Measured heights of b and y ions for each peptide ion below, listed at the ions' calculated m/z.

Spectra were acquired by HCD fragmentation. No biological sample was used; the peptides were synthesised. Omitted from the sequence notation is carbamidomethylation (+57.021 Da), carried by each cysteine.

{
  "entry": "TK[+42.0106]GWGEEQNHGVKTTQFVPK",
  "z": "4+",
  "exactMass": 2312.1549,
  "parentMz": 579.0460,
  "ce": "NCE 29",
  "msms": [[147.113,10,"y_1"],[244.166,76,"y_2"],[272.160,54,"b_2"],[329.182,20,"b_3"],[343.234,3,"y_3"],[414.572,2,"y_11^3"],[474.779,2,"y_8^2"],[490.302,4,"y_4"],[515.261,5,"b_4"],[538.286,4,"y_14^3"],[552.824,6,"y_10^2"],[572.283,4,"b_5"],[581.300,2,"y_15^3"],[600.308,34,"y_16^3"],[618.361,3,"y_5"],[621.354,6,"y_11^2"],[657.650,3,"b_17^3"],[662.334,16,"y_17^3"],[678.375,10,"y_12^2"],[681.341,71,"y_18^3"],[683.313,5,"b_12^2"],[701.325,3,"b_6"],[719.409,5,"y_6"],[738.043,6,"y_19^3"],[742.404,8,"y_13^2"],[747.360,2,"b_13^2"],[806.926,16,"y_14^2"],[820.456,5,"y_7"],[830.368,1,"b_7"],[871.447,13,"y_15^2"],[899.958,100,"y_16^2"],[948.551,2,"y_8"],[985.971,1,"b_17^2"],[1021.508,1,"y_18^2"]]
}

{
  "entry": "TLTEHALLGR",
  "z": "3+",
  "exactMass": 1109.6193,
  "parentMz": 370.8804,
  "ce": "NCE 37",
  "msms": [[175.119,35,"y_1"],[215.139,8,"b_2"],[232.140,17,"y_2"],[333.706,31,"y_6^2"],[345.224,28,"y_3"],[398.227,1,"y_7^2"],[458.309,53,"y_4"],[529.346,100,"y_5"],[666.405,26,"y_6"],[795.447,4,"y_7"],[896.495,2,"y_8"]]
}

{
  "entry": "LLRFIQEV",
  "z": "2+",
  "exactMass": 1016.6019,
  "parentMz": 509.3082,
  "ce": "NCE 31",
  "msms": [[118.086,43,"y_1"],[227.175,6,"b_2"],[247.129,7,"y_2"],[265.676,2,"b_4^2"],[322.218,4,"b_5^2"],[375.187,2,"y_3"],[383.277,20,"b_3"],[386.247,10,"b_6^2"],[450.769,4,"b_7^2"],[530.345,26,"b_4"],[643.429,80,"b_5"],[771.488,100,"b_6"],[791.441,20,"y_6"],[900.530,55,"b_7"],[904.525,9,"y_7"]]
}

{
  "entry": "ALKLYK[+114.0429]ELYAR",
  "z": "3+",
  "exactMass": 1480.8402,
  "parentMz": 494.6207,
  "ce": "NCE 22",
  "msms": [[175.119,6,"y_1"],[185.128,17,"b_2"],[246.156,11,"y_2"],[261.655,3,"y_4^2"],[313.223,5,"b_3"],[409.219,70,"y_3"],[416.258,18,"b_6^2"],[426.307,10,"b_4"],[447.246,24,"y_6^2"],[480.779,21,"b_7^2"],[522.303,40,"y_4"],[528.777,13,"y_7^2"],[537.321,23,"b_8^2"],[585.319,14,"y_8^2"],[589.371,21,"b_5"],[618.853,14,"b_9^2"],[649.367,100,"y_9^2"],[651.346,39,"y_5"],[705.909,21,"y_10^2"],[831.509,4,"b_6"],[960.551,8,"b_7"]]
}

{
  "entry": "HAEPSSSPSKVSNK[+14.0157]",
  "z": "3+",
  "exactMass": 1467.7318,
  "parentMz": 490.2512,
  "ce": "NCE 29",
  "msms": [[161.128,14,"y_1"],[209.103,48,"b_2"],[295.187,3,"y_5^2"],[338.146,32,"b_3"],[362.203,20,"y_3"],[387.229,100,"y_7^2"],[430.745,14,"y_8^2"],[461.272,35,"y_4"],[474.261,4,"y_9^2"],[522.231,11,"b_5"],[554.275,4,"b_11^2"],[566.304,98,"y_11^2"],[589.367,22,"y_5"],[609.263,19,"b_6"],[630.825,31,"y_12^2"],[666.344,35,"y_13^2"],[676.399,40,"y_6"],[696.295,40,"b_7"],[773.452,75,"y_7"],[860.484,10,"y_8"],[880.380,4,"b_9"],[947.516,4,"y_9"],[1131.600,4,"y_11"]]
}

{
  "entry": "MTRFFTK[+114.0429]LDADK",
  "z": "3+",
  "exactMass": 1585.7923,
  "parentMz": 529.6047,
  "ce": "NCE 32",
  "msms": [[147.113,51,"y_1"],[262.140,28,"y_2"],[333.177,50,"y_3"],[389.197,13,"b_3"],[402.217,6,"y_6^2"],[448.204,76,"y_4"],[452.740,9,"y_7^2"],[513.763,6,"b_7^2"],[536.265,10,"b_4"],[561.288,100,"y_5"],[677.859,16,"y_10^2"],[683.333,37,"b_5"],[728.383,89,"y_11^2"],[784.381,31,"b_6"],[803.426,32,"y_6"],[904.473,19,"y_7"],[1026.519,8,"b_7"]]
}

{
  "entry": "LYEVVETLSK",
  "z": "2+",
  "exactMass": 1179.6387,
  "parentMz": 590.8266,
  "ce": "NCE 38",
  "msms": [[147.113,23,"y_1"],[234.145,85,"y_2"],[277.155,100,"b_2"],[347.229,54,"y_3"],[406.197,41,"b_3"],[448.277,84,"y_4"],[577.319,71,"y_5"],[676.388,88,"y_6"],[775.456,54,"y_7"],[904.499,71,"y_8"],[1067.562,24,"y_9"]]
}

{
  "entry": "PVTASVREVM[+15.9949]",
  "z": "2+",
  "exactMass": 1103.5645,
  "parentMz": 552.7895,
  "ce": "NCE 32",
  "msms": [[166.053,17,"y_1"],[197.128,34,"b_2"],[265.122,2,"y_2"],[298.176,11,"b_3"],[369.213,2,"b_4"],[420.732,1,"b_8^2"],[470.267,2,"b_9^2"],[550.265,4,"y_4"],[649.334,5,"y_5"],[736.366,21,"y_6"],[807.403,24,"y_7"],[840.457,2,"b_8"],[908.451,100,"y_8"],[939.526,5,"b_9"],[1007.519,18,"y_9"]]
}

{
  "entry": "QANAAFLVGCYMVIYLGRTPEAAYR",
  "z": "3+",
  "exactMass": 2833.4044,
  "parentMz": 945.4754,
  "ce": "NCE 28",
  "msms": [[175.119,6,"y_1"],[200.103,12,"b_2"],[314.146,10,"b_3"],[385.183,10,"b_4"],[456.220,10,"b_5"],[480.257,5,"y_4"],[482.254,2,"y_8^2"],[510.765,2,"y_9^2"],[567.307,1,"y_10^2"],[603.289,4,"b_6"],[648.838,2,"y_11^2"],[706.352,3,"y_6"],[716.373,4,"b_7"],[815.441,1,"b_8"],[820.435,4,"y_14^2"],[901.967,5,"y_15^2"],[981.982,10,"y_16^2"],[1010.493,100,"y_17^2"],[1060.027,70,"y_18^2"],[1116.569,56,"y_19^2"],[1190.103,71,"y_20^2"],[1225.622,40,"y_21^2"],[1261.140,15,"y_22^2"],[1318.162,18,"y_23^2"],[1353.680,2,"y_24^2"]]
}

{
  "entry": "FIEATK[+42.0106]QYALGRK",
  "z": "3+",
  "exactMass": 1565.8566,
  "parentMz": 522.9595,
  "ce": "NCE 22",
  "msms": [[261.160,12,"b_2"],[390.202,2,"b_3"],[553.819,4,"y_9^2"],[589.338,12,"y_10^2"],[653.859,100,"y_11^2"],[710.401,8,"y_12^2"]]
}

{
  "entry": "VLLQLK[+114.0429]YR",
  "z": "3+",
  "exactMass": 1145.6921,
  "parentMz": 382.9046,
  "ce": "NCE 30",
  "msms": [[175.119,19,"y_1"],[213.160,32,"b_2"],[290.664,1,"y_3^2"],[326.244,3,"b_3"],[338.182,51,"y_2"],[347.206,3,"y_4^2"],[454.302,2,"b_4"],[580.320,49,"y_3"],[693.404,100,"y_4"],[821.463,58,"y_5"],[934.547,6,"y_6"]]
}

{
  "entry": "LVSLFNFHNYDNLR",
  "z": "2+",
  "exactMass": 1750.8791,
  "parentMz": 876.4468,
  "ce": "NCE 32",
  "msms": [[175.119,76,"y_1"],[213.160,56,"b_2"],[288.203,9,"y_2"],[300.192,60,"b_3"],[402.246,64,"y_3"],[413.276,4,"b_4"],[466.223,9,"y_7^2"],[517.273,93,"y_4"],[539.757,9,"y_8^2"],[560.344,2,"b_5"],[596.778,24,"y_9^2"],[670.313,40,"y_10^2"],[680.336,29,"y_5"],[726.855,22,"y_11^2"],[770.371,56,"y_12^2"],[794.379,78,"y_6"],[819.905,20,"y_13^2"],[821.456,4,"b_7"],[931.438,100,"y_7"],[958.515,4,"b_8"],[1072.557,4,"b_9"],[1078.506,58,"y_8"],[1192.549,73,"y_9"],[1235.621,44,"b_10"],[1339.618,60,"y_10"],[1452.702,7,"y_11"],[1539.734,31,"y_12"],[1638.802,2,"y_13"]]
}

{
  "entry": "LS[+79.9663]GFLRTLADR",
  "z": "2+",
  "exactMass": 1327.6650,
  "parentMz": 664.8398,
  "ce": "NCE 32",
  "msms": [[175.119,100,"y_1"],[361.183,5,"y_3"],[366.212,3,"y_6^2"],[422.754,3,"y_7^2"],[474.267,5,"y_4"],[496.288,3,"y_8^2"],[524.799,28,"y_9^2"],[575.315,15,"y_5"]]
}

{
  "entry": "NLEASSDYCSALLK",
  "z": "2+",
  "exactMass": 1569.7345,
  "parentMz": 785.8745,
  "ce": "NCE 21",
  "msms": [[147.113,12,"y_1"],[228.134,100,"b_2"],[260.197,14,"y_2"],[357.177,60,"b_3"],[373.281,9,"y_3"],[428.214,44,"b_4"],[444.318,5,"y_4"],[515.246,16,"b_5"],[528.755,1,"y_9^2"],[531.350,7,"y_5"],[572.271,3,"y_10^2"],[602.278,3,"b_6"],[607.790,2,"y_11^2"],[672.311,25,"y_12^2"],[691.381,13,"y_6"],[717.305,8,"b_7"],[728.853,10,"y_13^2"],[854.444,17,"y_7"],[880.368,4,"b_8"],[969.471,24,"y_8"],[1040.399,3,"b_9"],[1056.503,49,"y_9"],[1143.535,78,"y_10"],[1198.468,4,"b_11"],[1214.572,96,"y_11"],[1311.552,7,"b_12"],[1343.615,77,"y_12"],[1424.636,6,"b_13"]]
}